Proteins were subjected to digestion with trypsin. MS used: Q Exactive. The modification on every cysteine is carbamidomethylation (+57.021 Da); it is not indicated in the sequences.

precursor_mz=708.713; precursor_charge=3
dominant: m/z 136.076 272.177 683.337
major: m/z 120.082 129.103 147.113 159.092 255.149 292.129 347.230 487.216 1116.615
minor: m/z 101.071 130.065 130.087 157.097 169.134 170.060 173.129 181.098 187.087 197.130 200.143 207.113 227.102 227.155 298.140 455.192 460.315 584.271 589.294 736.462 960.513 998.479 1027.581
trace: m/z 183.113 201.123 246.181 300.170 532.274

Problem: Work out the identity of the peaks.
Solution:
147.113	y1 +K
246.181	y2 +V
347.230	y3 +T
460.315	y4 +I
736.462	y6 +YL
1027.581	y8 +YQ
487.216	b5
584.271	b6 +P
683.337	b7 +V
998.479	b10 +ISD
129.103	y1-H2O
130.087	y1-NH3
298.140	b3-NH3
169.134	PV-CO internal
173.129	IS-CO internal
183.113	IS-H2O internal
197.130	PV internal
201.123	IS internal
292.129	YQ internal
455.192	YQY internal
101.071	imm. Q
136.076	imm. Y

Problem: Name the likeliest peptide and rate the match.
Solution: ADKGDPVISDVYQYLITVK
Estimated confidence: 0.99
Alternatives: none